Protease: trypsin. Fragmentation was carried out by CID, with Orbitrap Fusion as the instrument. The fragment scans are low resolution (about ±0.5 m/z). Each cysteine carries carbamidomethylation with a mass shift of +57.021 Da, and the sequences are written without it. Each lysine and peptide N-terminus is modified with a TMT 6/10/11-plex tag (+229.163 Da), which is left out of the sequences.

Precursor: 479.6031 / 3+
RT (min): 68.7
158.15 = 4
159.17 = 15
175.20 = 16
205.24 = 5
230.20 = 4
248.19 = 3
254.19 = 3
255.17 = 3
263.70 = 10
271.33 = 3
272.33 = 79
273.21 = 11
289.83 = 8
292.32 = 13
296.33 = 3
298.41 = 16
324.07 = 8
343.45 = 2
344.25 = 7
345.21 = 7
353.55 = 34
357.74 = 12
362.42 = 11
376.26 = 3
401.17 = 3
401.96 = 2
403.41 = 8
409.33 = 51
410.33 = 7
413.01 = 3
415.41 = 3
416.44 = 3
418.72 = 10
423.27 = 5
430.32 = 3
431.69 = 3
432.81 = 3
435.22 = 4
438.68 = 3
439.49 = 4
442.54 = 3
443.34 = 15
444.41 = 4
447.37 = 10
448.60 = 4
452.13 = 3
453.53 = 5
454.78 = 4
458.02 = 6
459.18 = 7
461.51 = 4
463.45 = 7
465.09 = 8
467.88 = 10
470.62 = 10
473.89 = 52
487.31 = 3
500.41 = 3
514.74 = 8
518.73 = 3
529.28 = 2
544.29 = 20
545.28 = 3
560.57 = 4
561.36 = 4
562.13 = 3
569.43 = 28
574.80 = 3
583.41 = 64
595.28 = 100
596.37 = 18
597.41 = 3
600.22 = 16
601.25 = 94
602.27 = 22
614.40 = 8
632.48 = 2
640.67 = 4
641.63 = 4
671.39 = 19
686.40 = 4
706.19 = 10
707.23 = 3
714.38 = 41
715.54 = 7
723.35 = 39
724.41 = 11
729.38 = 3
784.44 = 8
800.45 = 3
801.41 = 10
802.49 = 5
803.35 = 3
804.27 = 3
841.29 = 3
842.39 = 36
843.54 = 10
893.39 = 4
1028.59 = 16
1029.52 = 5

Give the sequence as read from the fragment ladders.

The precursor, m/z 479.6031 with charge state 3+, has neutral mass 1435.787 Da.

Take water plus a proton (19.018) as the start and read the y series from the C-terminus:
y1 175.20: +156.18 = R
y2 272.33: +97.13 = P
y3 409.33: +137.00 = H
y4 595.28: +185.95 = W
y5 723.35: +128.07 = Q
y7 893.39: +170.04 = tentatively A + V, or G + L/I, order unknown
From the last y ion to the whole peptide (MH+): 543.40 = tentatively Q + W, after taking off the terminal +229.16, order unknown

b ladder (N-terminus first), start = proton (1.007):
b1 344.25: +343.24 = N with the terminal +229.16
b2 443.34: +99.09 = V
b3 544.29: +100.95 = T
b4 601.25: +56.96 = G
b5 714.38: +113.13 = L/I
b6 842.39: +128.01 = Q
b7 1028.59: +186.20 = W
End of the b ladder to MH+ - H2O: 390.19 = a gap of unknown composition

Sequence matched: NVTGLQWHPR (theoretical mass 1435.789 Da). Note that the steps do not separate L from I.

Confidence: 0.99
Ion assignments:
159.17,imm(W)
175.20,y1
272.33,y2
344.25,b1
357.74,b5^2
362.42,y5^2
409.33,y3
410.33,y3 M+1
418.72,y6^2
443.34,b2
444.41,b2 M+1
447.37,y7^2
473.89,precursor-H2O^3
514.74,b7^2
544.29,b3
545.28,b3 M+1
583.41,b8^2
595.28,y4
596.37,y4 M+1
601.25,b4
602.27,b4 M+1
714.38,b5
715.54,b5 M+1
723.35,y5
724.41,y5 M+1
842.39,b6
843.54,b6 M+1
893.39,y7
1028.59,b7
1029.52,b7 M+1